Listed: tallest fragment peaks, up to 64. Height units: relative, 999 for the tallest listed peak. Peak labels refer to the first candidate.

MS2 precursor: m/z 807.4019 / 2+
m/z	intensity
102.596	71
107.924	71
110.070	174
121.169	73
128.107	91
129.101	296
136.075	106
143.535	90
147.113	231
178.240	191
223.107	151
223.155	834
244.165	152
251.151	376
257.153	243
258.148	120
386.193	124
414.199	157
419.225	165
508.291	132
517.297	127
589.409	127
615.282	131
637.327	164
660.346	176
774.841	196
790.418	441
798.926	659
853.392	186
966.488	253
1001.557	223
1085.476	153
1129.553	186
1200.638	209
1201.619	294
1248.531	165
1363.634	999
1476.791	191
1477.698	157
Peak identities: {"508.291": "y4+", "637.327": "y5+ +E", "853.392": "y7+ +TD", "966.488": "y8+ +L", "1129.553": "y9+ +Y", "1363.634": "y11+ +YA", "251.151": "b2+ +HI", "223.155": "a2+", "110.070": "Imm-H", "136.075": "Imm-Y"}
Interpretation: HIYAYLTDEYAVR (99%)
Modifications: none
Theoretical neutral mass: 1612.7886 Da
Intensity explained: 38%
Cleavages seen: 6 of 12
Measured neutral mass: 1612.789 Da

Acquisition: Sample conditions: organism: Saccharomyces cerevisiae. Protein digestion was performed with trypsin. MS2 fragmentation method: HCD.